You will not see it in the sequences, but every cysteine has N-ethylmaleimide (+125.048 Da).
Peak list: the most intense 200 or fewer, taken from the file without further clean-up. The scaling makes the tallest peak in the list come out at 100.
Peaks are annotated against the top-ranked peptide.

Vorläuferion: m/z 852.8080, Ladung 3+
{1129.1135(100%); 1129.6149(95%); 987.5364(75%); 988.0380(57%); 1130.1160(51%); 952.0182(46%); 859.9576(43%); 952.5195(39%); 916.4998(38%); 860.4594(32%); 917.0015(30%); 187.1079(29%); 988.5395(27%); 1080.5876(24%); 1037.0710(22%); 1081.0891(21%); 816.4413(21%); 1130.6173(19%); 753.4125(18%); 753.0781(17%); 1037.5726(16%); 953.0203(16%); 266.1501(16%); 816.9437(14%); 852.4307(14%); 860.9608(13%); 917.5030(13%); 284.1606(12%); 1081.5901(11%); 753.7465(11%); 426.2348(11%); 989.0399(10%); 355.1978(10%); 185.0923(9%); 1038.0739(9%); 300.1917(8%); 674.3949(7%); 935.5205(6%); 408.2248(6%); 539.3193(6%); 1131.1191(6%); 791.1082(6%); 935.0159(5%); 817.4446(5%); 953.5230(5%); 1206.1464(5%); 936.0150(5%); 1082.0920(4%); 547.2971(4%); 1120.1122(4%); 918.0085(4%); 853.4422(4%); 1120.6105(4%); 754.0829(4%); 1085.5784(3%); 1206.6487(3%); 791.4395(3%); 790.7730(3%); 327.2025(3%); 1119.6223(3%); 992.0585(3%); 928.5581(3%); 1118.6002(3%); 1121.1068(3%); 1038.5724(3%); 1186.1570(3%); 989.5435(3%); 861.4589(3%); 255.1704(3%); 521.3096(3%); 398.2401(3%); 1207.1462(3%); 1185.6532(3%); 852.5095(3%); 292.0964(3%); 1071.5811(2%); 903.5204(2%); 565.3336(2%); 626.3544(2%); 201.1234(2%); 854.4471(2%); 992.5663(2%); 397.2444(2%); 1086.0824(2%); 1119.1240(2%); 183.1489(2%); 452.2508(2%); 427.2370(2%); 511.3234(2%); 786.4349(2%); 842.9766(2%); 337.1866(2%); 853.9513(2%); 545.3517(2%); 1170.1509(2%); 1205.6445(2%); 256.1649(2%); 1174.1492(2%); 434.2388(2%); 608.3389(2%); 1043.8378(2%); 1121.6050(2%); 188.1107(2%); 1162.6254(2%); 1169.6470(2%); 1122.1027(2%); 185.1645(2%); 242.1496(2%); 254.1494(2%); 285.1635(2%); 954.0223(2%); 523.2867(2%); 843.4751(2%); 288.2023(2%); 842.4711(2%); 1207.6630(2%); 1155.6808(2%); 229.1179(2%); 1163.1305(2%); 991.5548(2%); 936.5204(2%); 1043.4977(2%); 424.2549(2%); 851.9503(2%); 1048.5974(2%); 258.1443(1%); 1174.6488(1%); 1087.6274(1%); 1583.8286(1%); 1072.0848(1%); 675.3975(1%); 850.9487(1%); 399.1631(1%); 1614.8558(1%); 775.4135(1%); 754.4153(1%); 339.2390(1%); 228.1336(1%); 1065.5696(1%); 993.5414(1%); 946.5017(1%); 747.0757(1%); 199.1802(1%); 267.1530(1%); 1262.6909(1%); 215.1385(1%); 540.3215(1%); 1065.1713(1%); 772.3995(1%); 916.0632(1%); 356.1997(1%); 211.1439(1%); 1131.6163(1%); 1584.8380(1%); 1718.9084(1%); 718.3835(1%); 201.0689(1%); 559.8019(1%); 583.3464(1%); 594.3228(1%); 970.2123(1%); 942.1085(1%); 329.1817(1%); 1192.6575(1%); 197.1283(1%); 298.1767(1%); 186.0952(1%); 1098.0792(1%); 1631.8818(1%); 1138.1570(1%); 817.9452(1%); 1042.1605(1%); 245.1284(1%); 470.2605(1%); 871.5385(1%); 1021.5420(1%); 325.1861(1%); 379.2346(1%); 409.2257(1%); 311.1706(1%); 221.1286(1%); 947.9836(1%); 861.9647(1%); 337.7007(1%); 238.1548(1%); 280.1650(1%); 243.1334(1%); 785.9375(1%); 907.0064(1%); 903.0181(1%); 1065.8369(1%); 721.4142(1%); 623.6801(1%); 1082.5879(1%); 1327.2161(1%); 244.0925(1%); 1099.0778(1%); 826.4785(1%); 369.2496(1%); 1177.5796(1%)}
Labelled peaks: 288.2023 y2; 545.3517 y4; 674.3949 y5; 337.7007 y5²⁺; 1065.5696 y8; 718.3835 y11²⁺; 1631.8818 y13; 816.4413 y13²⁺; 1718.9084 y14; 859.9576 y14²⁺; 916.4998 y15²⁺; 952.0182 y16²⁺; 987.5364 y17²⁺; 1037.0710 y18²⁺; 1080.5876 y19²⁺; 1129.1135 y20²⁺; 753.0781 y20³⁺; 1185.6532 y21²⁺; 790.7730 y21³⁺; 187.1079 b2; 300.1917 b3; 397.2444 b4; 583.3464 b6; 772.3995 y6-NH3; 1177.5796 y9-NH3; 1614.8558 y13-NH3; 850.9487 y14-H2O²⁺; 1071.5811 y19-H2O²⁺; 379.2346 b4-H2O; 565.3336 b6-H2O; 369.2496 a4; 183.1489 int IP-CO; 185.0923 int PS; 197.1283 int PV; 201.1234 int IS; 211.1439 int IP; 215.1385 int IE-CO; 228.1336 int VQ; 229.1179 int LD; 242.1496 int QI; 243.1334 int IE; 256.1649 int AAI; 258.1443 int SVA; 266.1501 int PSV-H2O; 280.1650 int IPS-H2O; 284.1606 int PSV; 298.1767 int IPS; 325.1861 int PVQ; 329.1817 int SVAA; 355.1978 int PSVA; 426.2348 int PSVAA; 470.2605 int VQIE; 539.3193 int PSVAAI; 186.0952 int PS isotope; 188.1107 b2 isotope; 267.1530 int PSV-H2O isotope; 285.1635 int PSV isotope; 356.1997 int PSVA isotope; 427.2370 int PSVAA isotope; 540.3215 int PSVAAI isotope; 675.3975 y5 isotope; 753.4125 y20³⁺ isotope; 753.7465 y20³⁺ 2nd isotope; 754.0829 y20³⁺ 3rd isotope; 791.1082 y21³⁺ isotope; 791.4395 y21³⁺ 2nd isotope; 816.9437 y13²⁺ isotope; 817.4446 y13²⁺ 2nd isotope; 817.9452 y13²⁺ 3rd isotope; 860.4594 y14²⁺ isotope; 860.9608 y14²⁺ 2nd isotope; 861.4589 y14²⁺ 3rd isotope; 917.0015 y15²⁺ isotope; 917.5030 y15²⁺ 2nd isotope; 918.0085 y15²⁺ 3rd isotope; 952.5195 y16²⁺ isotope; 953.0203 y16²⁺ 2nd isotope; 953.5230 y16²⁺ 3rd isotope; 988.0380 y17²⁺ isotope; 988.5395 y17²⁺ 2nd isotope; 989.0399 y17²⁺ 3rd isotope; 1037.5726 y18²⁺ isotope; 1038.0739 y18²⁺ 2nd isotope; 1038.5724 y18²⁺ 3rd isotope; 1072.0848 y19-H2O²⁺ isotope; 1081.0891 y19²⁺ isotope; 1081.5901 y19²⁺ 2nd isotope; 1082.0920 y19²⁺ 3rd isotope; 1129.6149 y20²⁺ isotope; 1130.1160 y20²⁺ 2nd isotope; 1130.6173 y20²⁺ 3rd isotope; 1186.1570 y21²⁺ isotope
Call: SVIPSVAAISPVQIEYLDETRLR
Assignment confidence: confident
Mods: none
Precursor mass error: +2.4 ppm
Share of listed intensity explained: 83%
Order not fixed by the main ion series: S1-V2, P11-V12, Q13-E15, Y16-D18, T20-R21, L22-R23

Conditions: The sample analysed here came from Drosophila melanogaster. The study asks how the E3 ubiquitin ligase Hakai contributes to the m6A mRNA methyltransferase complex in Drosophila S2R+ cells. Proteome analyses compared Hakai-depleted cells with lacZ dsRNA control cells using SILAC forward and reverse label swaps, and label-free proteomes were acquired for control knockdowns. Recorded for this sample: strain: S2R+; material: cells; genotype: control knockdown (lacZ dsRNA). Protease: trypsin. The instrument was Q Exactive Plus, and the fragmentation method was HCD.